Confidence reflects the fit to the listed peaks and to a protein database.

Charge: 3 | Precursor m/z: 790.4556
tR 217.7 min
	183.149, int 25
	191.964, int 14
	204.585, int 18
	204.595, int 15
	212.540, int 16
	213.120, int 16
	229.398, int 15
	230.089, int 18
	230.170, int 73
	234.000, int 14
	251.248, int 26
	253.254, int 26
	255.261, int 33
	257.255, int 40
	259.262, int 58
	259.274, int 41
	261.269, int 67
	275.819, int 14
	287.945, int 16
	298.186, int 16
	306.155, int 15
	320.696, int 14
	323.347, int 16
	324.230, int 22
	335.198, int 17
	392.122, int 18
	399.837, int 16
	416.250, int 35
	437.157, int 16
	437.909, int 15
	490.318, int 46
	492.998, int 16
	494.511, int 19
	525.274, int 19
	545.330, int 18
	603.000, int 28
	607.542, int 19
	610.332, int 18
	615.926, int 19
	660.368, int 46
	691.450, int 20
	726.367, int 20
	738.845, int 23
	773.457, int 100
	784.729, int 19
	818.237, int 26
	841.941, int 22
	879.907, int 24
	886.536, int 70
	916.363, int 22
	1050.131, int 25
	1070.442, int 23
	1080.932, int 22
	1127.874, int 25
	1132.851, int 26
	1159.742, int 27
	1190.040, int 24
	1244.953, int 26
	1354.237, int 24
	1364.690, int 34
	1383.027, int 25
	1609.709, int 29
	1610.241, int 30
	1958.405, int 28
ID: [TMT6plex]-WPFILPILEPEDTVNK[TMT6plex] (90%)
Formula: C108[13C]8H179N21[15N]2O29 | Calculated monoisotopic mass: 2368.3448 Da | Bonds covered: 5 of 15 | Source protein: All-trans-retinol dehydrogenase (NAD+) (MGAL_10B071857, A0A8B6CKL4) | Position in protein: 238-253 | Taxon: Mytilus galloprovincialis | Residues the ladder does not order: P2-F3, P6-V14, N15-K16
Fragment annotation:
	183.149, int 25 = ?
	191.964, int 14 = ?
	204.585, int 18 = ?
	204.595, int 15 = ?
	212.540, int 16 = ?
	213.120, int 16 = ?
	229.398, int 15 = ?
	230.089, int 18 = ?
	230.170, int 73 = intact tag
	234.000, int 14 = ?
	251.248, int 26 = ?
	253.254, int 26 = ?
	255.261, int 33 = ?
	257.255, int 40 = ?
	259.262, int 58 = ?
	259.274, int 41 = ?
	261.269, int 67 = ?
	275.819, int 14 = ?
	287.945, int 16 = ?
	298.186, int 16 = ?
	306.155, int 15 = ?
	320.696, int 14 = ?
	323.347, int 16 = ?
	324.230, int 22 = ?
	335.198, int 17 = ?
	392.122, int 18 = ?
	399.837, int 16 = ?
	416.250, int 35 = b1
	437.157, int 16 = ?
	437.909, int 15 = ?
	490.318, int 46 = y2
	492.998, int 16 = ?
	494.511, int 19 = ?
	525.274, int 19 = ?
	545.330, int 18 = ?
	603.000, int 28 = ?
	607.542, int 19 = ?
	610.332, int 18 = ?
	615.926, int 19 = ?
	660.368, int 46 = b3
	691.450, int 20 = ?
	726.367, int 20 = ?
	738.845, int 23 = ?
	773.457, int 100 = b4
	784.729, int 19 = ?
	818.237, int 26 = ?
	841.941, int 22 = ?
	879.907, int 24 = ?
	886.536, int 70 = b5
	916.363, int 22 = ?
	1050.131, int 25 = ?
	1070.442, int 23 = ?
	1080.932, int 22 = ?
	1127.874, int 25 = ?
	1132.851, int 26 = ?
	1159.742, int 27 = ?
	1190.040, int 24 = ?
	1244.953, int 26 = ?
	1354.237, int 24 = ?
	1364.690, int 34 = ?
	1383.027, int 25 = ?
	1609.709, int 29 = ?
	1610.241, int 30 = ?
	1958.405, int 28 = ?

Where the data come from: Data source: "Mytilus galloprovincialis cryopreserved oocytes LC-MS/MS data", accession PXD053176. The biological material was derived from Mytilus galloprovincialis. Experimental condition: material: oocytes; multiplexed conditions: seawater control, DMSO 1.5 M, ethylene glycol 1.5 M, each cryoprotectant with flash freezing or monitored slow freezing; fraction: 8. Enzyme: trypsin. Data were collected on LTQ Orbitrap Elite.